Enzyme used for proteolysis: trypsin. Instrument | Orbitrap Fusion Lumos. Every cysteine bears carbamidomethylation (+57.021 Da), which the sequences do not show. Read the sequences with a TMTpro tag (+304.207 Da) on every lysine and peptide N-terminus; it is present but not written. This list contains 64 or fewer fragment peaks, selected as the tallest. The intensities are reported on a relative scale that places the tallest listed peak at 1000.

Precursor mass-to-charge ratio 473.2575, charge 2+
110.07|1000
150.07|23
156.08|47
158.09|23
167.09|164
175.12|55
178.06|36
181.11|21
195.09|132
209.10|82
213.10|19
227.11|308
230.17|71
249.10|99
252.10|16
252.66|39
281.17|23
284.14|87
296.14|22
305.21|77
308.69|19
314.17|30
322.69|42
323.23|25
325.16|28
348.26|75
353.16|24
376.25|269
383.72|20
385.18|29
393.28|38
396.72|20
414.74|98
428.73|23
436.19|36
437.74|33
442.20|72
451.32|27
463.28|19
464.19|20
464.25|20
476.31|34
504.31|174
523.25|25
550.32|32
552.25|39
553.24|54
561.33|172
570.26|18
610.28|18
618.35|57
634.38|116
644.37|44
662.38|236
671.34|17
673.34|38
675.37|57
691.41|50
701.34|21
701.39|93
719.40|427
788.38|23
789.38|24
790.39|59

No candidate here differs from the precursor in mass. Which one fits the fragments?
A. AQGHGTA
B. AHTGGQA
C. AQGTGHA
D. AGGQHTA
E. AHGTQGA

The answer is C. In terms of matched b and y ions, the counts are 7 for A, 3 for B, 11 for C, 4 for D and 3 for E.

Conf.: 99%
Annotation: 227.11 = y2, 284.14 = y3, 385.18 = y4, 442.20 = y5, 570.26 = y6, 376.25 = b1, 504.31 = b2, 561.33 = b3, 662.38 = b4, 719.40 = b5, 428.73 = b6^2, 209.10 = y2-18, 552.25 = y6-18, 553.24 = y6-17, 644.37 = b4-18, 701.39 = b5-18, 348.26 = a1, 476.31 = a2, 634.38 = a4, 691.41 = a5, 464.25 = p-18^2, 167.09 = GH-28 internal, 195.09 = GH internal, 296.14 = TGH internal, 353.16 = GTGH internal, 110.07 = imm(H), 305.21 = cleaved tag